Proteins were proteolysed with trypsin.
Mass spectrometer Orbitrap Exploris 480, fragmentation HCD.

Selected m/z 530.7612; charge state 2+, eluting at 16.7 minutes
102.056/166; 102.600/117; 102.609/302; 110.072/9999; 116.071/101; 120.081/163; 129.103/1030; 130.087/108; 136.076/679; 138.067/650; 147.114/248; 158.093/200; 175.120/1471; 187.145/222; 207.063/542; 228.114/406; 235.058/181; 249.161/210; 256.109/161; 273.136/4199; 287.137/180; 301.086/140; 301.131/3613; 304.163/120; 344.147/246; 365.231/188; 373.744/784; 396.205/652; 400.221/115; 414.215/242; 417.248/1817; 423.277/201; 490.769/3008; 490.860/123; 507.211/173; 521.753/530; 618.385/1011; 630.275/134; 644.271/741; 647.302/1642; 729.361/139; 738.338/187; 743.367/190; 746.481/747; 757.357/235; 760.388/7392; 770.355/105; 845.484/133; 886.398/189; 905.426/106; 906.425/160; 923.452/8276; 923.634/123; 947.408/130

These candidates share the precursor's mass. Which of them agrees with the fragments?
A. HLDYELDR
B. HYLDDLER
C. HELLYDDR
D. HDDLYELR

Answer B: HYLDDLER. Match counts for b and y ions: 3 for A, 11 for B, 3 for C and 5 for D.

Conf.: 0.99
Annotation: 102.056 [immonium E]; 110.072 [immonium H]; 136.076 [immonium Y]; 158.093 [y1-NH3]; 175.120 [y1]; 273.136 [a2]; 287.137 [y2-NH3]; 301.131 [b2]; 304.163 [y2]; 344.147 [internal LDD]; 396.205 [b3-H2O]; 400.221 [y3-NH3]; 414.215 [b3]; 417.248 [y3]; 507.211 [internal YLDD]; 521.753 [precursor-H2O^2]; 630.275 [y5-NH3]; 644.271 [b5]; 647.302 [y5]; 729.361 [a6]; 743.367 [y6-NH3]; 757.357 [b6]; 760.388 [y6]; 886.398 [b7]; 906.425 [y7-NH3]; 923.452 [y7]